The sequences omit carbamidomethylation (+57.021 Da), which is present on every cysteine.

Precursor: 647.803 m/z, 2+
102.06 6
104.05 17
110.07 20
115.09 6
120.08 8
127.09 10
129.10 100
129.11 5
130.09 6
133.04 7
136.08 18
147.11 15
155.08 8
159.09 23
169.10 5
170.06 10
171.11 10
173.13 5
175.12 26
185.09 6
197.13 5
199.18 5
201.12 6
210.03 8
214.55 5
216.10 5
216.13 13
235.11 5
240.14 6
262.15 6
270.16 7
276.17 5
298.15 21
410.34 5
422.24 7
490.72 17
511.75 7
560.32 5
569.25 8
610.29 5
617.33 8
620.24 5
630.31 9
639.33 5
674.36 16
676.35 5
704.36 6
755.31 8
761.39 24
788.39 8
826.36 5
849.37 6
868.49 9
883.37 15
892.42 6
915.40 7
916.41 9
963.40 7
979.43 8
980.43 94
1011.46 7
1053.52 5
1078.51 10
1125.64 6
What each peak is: [(175.12, "y1 +R"), (569.25, "y4 +SFC"), (755.31, "y6 +GE"), (826.36, "y7 +A"), (883.37, "y8 +G"), (980.43, "y9 +P"), (490.72, "y9++"), (963.40, "y9-NH3"), (298.15, "b2-NH3"), (102.06, "imm E"), (120.08, "imm F"), (129.11, "imm R"), (133.04, "imm C(cam)"), (159.09, "imm W")]
Ranked matches:
  KWPGAGESFCR | 99%
PTMs: only the fixed ones | Cleavages seen: 6 of 10 | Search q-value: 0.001 | Source protein: Alpha-soluble NSF attachment protein (DPMN_101682, A0A9D4R8J9) | Position in protein: 55-65

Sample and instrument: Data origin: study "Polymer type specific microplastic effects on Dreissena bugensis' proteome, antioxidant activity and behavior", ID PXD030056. Species sampled: Dreissena rostriformis bugensis. The digesting enzyme was trypsin. Instrument for these spectra: Q Exactive HF-X.